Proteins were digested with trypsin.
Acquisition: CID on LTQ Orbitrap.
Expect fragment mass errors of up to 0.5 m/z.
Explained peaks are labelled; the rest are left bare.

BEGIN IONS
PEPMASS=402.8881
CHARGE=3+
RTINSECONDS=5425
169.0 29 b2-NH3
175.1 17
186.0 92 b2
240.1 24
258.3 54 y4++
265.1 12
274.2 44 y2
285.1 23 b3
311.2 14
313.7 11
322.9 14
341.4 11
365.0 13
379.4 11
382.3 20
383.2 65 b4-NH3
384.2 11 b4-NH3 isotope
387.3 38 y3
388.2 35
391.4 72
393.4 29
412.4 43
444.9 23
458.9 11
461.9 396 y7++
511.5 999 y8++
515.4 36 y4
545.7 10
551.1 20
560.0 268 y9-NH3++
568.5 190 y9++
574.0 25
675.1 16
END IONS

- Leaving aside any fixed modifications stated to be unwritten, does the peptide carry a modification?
  No, there is none to report.

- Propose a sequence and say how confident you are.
  * ANVDYEKIVR [near certain]

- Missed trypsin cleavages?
  After K7; 1 in total.